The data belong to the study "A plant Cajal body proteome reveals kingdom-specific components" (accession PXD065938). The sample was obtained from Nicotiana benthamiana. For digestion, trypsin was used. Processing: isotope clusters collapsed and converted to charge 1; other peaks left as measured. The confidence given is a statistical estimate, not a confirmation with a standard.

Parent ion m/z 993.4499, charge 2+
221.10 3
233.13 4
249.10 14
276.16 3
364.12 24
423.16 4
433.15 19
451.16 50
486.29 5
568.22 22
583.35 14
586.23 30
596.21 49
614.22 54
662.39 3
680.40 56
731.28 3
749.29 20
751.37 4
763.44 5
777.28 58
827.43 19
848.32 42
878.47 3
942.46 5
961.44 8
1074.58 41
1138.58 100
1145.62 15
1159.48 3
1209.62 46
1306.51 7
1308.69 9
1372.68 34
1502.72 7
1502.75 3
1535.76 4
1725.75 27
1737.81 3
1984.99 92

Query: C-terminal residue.
K (lysine).

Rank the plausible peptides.
[Gln->pyro-Glu]-QHDSYYAPVDM[Oxidation]PPPLEK, 0.99

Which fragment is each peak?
{"276.16": "y2", "486.29": "y4", "583.35": "y5", "680.40": "y6", "827.43": "y7", "942.46": "y8", "1138.58": "y10", "1209.62": "y11", "1372.68": "y12", "1535.76": "y13", "1737.81": "y15", "249.10": "b2", "364.12": "b3", "451.16": "b4", "614.22": "b5", "777.28": "b6", "848.32": "b7", "1159.48": "b10", "1306.51": "b11", "662.39": "y6-H2O", "763.44": "y7-CH4SO", "1074.58": "y10-CH4SO", "1145.62": "y11-CH4SO", "1308.69": "y12-CH4SO", "433.15": "b4-H2O", "596.21": "b5-H2O", "221.10": "a2", "423.16": "a4", "586.23": "a5", "749.29": "a6"}

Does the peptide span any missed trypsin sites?
Zero missed sites.